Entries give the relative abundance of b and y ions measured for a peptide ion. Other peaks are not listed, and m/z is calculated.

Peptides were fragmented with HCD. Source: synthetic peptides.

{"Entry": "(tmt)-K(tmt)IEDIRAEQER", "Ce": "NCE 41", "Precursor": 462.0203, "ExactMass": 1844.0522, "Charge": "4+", "peakList": [[175.119,24,"y1"],[294.218,3,"b1 2+"],[301.167,1,"y7 3+"],[304.162,1,"y2"],[350.760,2,"b2 2+"],[394.704,3,"y6 2+"],[405.260,2,"b6 3+"],[415.281,8,"b3 2+"],[432.220,7,"y3"],[451.246,100,"y7 2+"],[471.954,2,"b8 3+"],[472.794,51,"b4 2+"],[508.760,4,"y8 2+"],[529.337,1,"b5 2+"],[557.654,1,"b10 3+"],[561.263,4,"y4"],[573.281,5,"y9 2+"],[629.823,4,"y10 2+"],[632.300,14,"y5"]]}

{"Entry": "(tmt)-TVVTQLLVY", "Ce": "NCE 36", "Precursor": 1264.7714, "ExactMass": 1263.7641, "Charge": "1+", "peakList": [[331.218,46,"b1"],[430.286,70,"b2"],[529.355,68,"b3"],[630.402,47,"b4"],[758.461,100,"b5"],[871.545,71,"b6"],[984.629,25,"b7"],[1083.698,3,"b8"]]}

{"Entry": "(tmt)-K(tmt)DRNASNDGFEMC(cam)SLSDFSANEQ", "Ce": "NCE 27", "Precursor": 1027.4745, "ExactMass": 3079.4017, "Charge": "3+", "peakList": [[147.076,35,"y1"],[276.119,14,"y2"],[294.218,2,"b1 2+"],[351.731,36,"b2 2+"],[390.162,32,"y3"],[429.782,2,"b3 2+"],[461.199,11,"y4"],[486.803,4,"b4 2+"],[522.322,4,"b5 2+"],[548.231,14,"y5"],[565.838,6,"b6 2+"],[587.428,3,"b1"],[622.859,9,"b7 2+"],[680.373,100,"b8 2+"],[695.299,12,"y6"],[702.455,12,"b2"],[708.883,9,"b9 2+"],[810.326,4,"y7"],[846.939,53,"b11 2+"],[897.358,8,"y8"],[912.459,38,"b12 2+"],[992.474,22,"b13 2+"],[1010.443,6,"y9"],[1035.990,26,"b14 2+"],[1092.533,58,"b15 2+"],[1136.049,25,"b16 2+"],[1193.562,63,"b17 2+"],[1267.096,35,"b18 2+"],[1310.612,21,"b19 2+"],[1346.131,26,"b20 2+"],[1359.738,5,"b8"]]}

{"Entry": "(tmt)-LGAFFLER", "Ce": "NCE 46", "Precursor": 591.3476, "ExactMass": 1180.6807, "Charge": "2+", "peakList": [[175.119,100,"y1"],[304.162,9,"y2"],[343.254,20,"b1"],[400.276,30,"b2"],[417.246,9,"y3"],[471.313,89,"b3"],[564.314,7,"y4"],[618.381,87,"b4"],[711.382,4,"y5"],[765.450,22,"b5"],[782.420,3,"y6"],[839.441,11,"y7"],[878.534,2,"b6"]]}

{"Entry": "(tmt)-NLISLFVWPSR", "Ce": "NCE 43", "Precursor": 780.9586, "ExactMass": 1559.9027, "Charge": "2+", "peakList": [[175.119,45,"y1"],[344.213,100,"b1"],[359.204,36,"y3"],[457.297,61,"b2"],[545.283,14,"y4"],[570.381,43,"b3"],[644.352,11,"y5"],[657.413,50,"b4"],[770.497,45,"b5"],[791.420,11,"y6"],[904.504,8,"y7"],[917.566,45,"b6"],[991.536,24,"y8"],[1016.634,15,"b7"],[1104.620,18,"y9"],[1217.704,8,"y10"]]}

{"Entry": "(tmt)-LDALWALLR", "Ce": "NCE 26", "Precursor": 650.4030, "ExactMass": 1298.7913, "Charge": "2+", "peakList": [[175.119,64,"y1"],[288.203,6,"y2"],[343.254,26,"b1"],[458.281,100,"b2"],[529.318,11,"b3"],[642.402,28,"b4"],[658.404,11,"y5"],[771.488,12,"y6"],[828.482,17,"b5"],[842.525,90,"y7"],[899.519,42,"b6"],[957.552,35,"y8"],[1012.603,44,"b7"],[1125.687,37,"b8"]]}

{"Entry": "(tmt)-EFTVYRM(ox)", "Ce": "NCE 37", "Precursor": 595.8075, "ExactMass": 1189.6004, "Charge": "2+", "peakList": [[166.053,20,"y1"],[359.213,35,"b1"],[506.281,23,"b2"],[513.284,25,"b6 2+"],[607.329,92,"b3"],[706.397,100,"b4"],[832.402,4,"y6"],[869.461,49,"b5"]]}

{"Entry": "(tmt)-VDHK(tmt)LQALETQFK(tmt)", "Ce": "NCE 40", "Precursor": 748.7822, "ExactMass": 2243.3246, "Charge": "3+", "peakList": [[329.239,22,"b1"],[376.276,100,"y1"],[444.266,77,"b2"],[469.795,20,"b4 2+"],[523.344,30,"y2"],[526.337,14,"b5 2+"],[581.324,15,"b3"],[590.366,50,"b6 2+"],[625.885,28,"b7 2+"],[651.403,17,"y3"],[682.427,15,"b8 2+"],[746.948,22,"b9 2+"],[752.450,31,"y4"],[832.511,10,"y10 2+"],[861.501,14,"b11 2+"],[881.493,23,"y5"],[901.040,14,"y11 2+"],[938.582,6,"b4"],[958.554,8,"y12 2+"],[994.577,21,"y6"],[1065.614,12,"y7"],[1193.673,14,"y8"],[1306.757,10,"y9"]]}

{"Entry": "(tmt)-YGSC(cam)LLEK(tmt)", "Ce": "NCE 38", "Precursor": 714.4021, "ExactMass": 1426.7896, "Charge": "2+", "peakList": [[366.247,5,"y4 2+"],[376.276,100,"y1"],[393.234,54,"b1"],[450.255,29,"b2"],[505.318,61,"y2"],[537.287,26,"b3"],[618.402,40,"y3"],[697.318,51,"b4"],[731.486,20,"y4"],[810.402,50,"b5"],[891.517,12,"y5"],[923.486,33,"b6"],[978.549,10,"y6"],[1035.571,31,"y7"],[1052.528,25,"b7"]]}